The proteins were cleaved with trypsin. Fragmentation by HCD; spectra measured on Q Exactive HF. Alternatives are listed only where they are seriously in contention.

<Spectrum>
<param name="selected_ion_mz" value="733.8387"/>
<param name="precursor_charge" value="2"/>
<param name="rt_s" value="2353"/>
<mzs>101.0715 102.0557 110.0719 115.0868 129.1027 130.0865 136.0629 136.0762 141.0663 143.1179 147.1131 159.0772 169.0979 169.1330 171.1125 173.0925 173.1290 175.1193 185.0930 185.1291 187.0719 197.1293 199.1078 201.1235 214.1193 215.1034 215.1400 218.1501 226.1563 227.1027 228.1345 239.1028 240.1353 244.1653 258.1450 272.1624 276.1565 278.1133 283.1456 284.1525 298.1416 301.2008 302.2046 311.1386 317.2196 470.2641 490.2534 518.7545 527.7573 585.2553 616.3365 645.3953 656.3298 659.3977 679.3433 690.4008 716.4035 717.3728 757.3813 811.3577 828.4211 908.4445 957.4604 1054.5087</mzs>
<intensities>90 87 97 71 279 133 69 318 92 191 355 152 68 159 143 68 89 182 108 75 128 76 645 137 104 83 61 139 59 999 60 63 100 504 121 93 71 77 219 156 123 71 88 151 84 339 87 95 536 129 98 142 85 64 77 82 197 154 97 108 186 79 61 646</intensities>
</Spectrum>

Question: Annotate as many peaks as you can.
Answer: 147.1131 (y_1), 244.1653 (y_2), 470.2641 (y_4), 656.3298 (y_6), 757.3813 (y_7), 828.4211 (y_8), 957.4604 (y_9), 1054.5087 (y_10), 527.7573 (y_10^2), 187.0719 (b_2), 811.3577 (b_8), 129.1027 (y_1-18), 130.0865 (y_1-17), 226.1563 (y_2-18), 518.7545 (y_10-18^2), 159.0772 (a_2), 298.1416 (int PEA), 585.2553 (int PEATGE), 102.0557 (imm(E))

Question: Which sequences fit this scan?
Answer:
1. GEPEPEATGEPEPK	high